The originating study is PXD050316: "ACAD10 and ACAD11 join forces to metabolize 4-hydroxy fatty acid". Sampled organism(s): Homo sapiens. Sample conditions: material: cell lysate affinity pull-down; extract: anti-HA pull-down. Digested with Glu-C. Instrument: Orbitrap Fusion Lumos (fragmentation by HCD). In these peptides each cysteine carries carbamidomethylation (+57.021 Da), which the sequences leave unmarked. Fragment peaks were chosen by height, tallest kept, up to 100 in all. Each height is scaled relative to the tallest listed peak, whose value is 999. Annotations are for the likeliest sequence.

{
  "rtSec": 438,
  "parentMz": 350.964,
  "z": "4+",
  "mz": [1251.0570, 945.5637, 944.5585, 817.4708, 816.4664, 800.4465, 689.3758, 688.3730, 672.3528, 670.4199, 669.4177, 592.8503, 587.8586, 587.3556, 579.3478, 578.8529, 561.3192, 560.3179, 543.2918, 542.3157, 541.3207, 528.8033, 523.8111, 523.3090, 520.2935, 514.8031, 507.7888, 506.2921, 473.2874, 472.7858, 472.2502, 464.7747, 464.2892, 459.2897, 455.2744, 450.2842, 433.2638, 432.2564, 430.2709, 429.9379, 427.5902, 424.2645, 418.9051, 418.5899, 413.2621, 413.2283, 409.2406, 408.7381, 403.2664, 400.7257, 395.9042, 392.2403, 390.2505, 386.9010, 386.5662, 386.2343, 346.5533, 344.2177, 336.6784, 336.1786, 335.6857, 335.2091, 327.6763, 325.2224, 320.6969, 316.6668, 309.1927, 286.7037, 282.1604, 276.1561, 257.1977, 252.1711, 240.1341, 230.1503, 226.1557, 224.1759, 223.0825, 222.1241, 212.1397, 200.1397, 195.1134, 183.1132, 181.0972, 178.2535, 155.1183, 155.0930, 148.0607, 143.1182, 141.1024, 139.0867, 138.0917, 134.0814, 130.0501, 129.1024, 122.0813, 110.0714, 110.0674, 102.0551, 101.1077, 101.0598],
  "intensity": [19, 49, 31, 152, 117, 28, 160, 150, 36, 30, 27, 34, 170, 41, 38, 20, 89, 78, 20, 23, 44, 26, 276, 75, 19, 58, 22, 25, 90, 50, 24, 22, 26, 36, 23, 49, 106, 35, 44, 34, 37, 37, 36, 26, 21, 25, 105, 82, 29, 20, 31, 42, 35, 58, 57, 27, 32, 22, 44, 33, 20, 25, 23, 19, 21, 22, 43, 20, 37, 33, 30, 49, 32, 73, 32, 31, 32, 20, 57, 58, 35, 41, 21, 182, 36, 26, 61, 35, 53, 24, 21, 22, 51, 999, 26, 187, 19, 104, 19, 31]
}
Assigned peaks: 148.0607 y1 +E | 276.1561 y2 +K | 432.2564 y3 +R | 560.3179 y4 +Q | 688.3730 y5 +Q | 816.4664 y6 +K | 408.7381 y6++ | 944.5585 y7 +K | 472.7858 y7++ | 523.3090 y8++ +T | 587.3556 y9++ +K | 130.0501 y1-H2O | 543.2918 y4-NH3 | 335.6857 y5-H2O++ | 336.1786 y5-NH3++ | 200.1397 a2 | 101.1077 Imm-K | 102.0551 Imm-E
Shortlist:
#1 NLKTKKQQRKE - 0.99
Elemental formula: C59H109N21O18 | Calculated monoisotopic mass: 1399.8259 Da | Explained intensity: 18% | Bond coverage: 9 of 10 | Protein's organism: Homo sapiens